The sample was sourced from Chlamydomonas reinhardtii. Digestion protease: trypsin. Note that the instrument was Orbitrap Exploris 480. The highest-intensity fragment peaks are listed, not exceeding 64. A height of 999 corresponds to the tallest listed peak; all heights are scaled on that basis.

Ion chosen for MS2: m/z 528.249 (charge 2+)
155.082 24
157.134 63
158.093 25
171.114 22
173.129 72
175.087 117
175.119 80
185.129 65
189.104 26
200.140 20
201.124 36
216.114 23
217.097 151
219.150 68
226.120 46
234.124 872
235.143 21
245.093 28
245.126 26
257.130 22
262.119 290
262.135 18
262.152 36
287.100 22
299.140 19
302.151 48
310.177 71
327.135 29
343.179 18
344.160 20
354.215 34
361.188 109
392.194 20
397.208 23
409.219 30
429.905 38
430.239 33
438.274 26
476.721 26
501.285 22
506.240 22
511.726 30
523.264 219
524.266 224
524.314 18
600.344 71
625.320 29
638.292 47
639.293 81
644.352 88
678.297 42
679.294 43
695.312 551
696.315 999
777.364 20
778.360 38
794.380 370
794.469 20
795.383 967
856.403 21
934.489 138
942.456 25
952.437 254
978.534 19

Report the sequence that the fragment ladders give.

The precursor is at m/z 528.249, its charge is 2+, and its neutral mass is 1054.483 Da.

y ions: C-terminus first, starting mass water plus a proton (19.018):
y1 175.119: +156.101 = R
y2 262.152: +87.033 = S
y3 409.219: +147.067 = F
y4 523.264: +114.045 = N
y5 638.292: +115.028 = D
y6 695.312: +57.020 = G
y7 794.380: +99.068 = V
Spacing between the final y ion and MH+: 261.11 = maybe F + N; order not shown

b ladder, starting at 1.007 for a proton, read from the N-terminus:
b2 262.119: +261.112 = maybe F + N; order not shown
b3 361.188: +99.069 = V

Reading, N- to C-terminus: [gap 261.112]VGDNFSR (unresolved stretches are given as masses).

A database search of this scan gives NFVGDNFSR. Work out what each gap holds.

Gap 261.112 -> NF (261.111)
Whole peptide: calculated 1054.483 Da, measured 1054.483.

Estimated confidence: 99%
Annotation: 234.124: a2, 695.312: y6, 794.380: y7, 262.119: b2, 523.264: y4, 361.188: b3, 175.119: y1, 638.292: y5, 262.152: y2, 409.219: y3, 245.093: b2-NH3, 245.126: y2-NH3, 158.093: y1-NH3, 506.240: y4-NH3, 287.100: int(GDN), 344.160: b3-NH3, 392.194: y3-NH3, 262.135: y4 2+, 343.179: b3-H2O